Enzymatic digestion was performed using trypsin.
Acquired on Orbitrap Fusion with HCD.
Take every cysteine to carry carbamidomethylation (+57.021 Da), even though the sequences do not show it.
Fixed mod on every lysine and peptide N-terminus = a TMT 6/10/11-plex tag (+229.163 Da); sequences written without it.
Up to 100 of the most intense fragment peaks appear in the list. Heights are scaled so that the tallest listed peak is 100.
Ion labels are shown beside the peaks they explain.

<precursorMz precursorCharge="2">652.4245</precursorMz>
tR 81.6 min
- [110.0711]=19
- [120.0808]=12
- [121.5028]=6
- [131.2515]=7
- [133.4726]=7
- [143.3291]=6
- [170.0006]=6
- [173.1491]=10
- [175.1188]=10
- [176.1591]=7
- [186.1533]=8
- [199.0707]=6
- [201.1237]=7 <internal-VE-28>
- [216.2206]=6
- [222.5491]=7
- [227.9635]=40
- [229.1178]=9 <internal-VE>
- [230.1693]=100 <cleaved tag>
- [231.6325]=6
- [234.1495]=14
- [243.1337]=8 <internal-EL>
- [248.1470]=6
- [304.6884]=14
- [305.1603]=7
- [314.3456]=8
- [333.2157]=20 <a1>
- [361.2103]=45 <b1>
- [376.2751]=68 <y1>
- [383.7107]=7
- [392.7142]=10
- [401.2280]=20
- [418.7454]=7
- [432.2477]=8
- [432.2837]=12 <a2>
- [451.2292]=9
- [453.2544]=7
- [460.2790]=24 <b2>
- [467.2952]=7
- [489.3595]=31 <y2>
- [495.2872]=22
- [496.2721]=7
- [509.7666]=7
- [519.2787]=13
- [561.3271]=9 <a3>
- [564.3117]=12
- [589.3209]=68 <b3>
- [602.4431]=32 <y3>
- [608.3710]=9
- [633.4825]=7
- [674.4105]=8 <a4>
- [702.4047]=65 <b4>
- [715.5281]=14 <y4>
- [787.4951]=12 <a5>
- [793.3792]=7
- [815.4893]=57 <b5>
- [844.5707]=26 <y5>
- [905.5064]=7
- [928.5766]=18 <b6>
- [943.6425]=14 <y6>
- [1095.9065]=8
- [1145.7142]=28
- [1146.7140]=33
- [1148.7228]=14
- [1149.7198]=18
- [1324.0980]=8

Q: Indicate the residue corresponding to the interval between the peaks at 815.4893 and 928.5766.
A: Gap: 113.0873 | Match: leucine or isoleucine (L/I) | Residue mass: 113.0841

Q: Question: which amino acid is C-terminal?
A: It is lysine (K).

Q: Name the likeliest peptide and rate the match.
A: MVELLIK, probability 0.99

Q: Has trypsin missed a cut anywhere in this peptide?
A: No missed cleavages.

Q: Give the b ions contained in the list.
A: b1, b2, b3, b4, b5 and b6.

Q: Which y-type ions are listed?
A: y1, y2, y3, y4, y5 and y6.

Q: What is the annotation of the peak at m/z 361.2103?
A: m/z 361.2103 is b1: the first residue (M), charge 1+.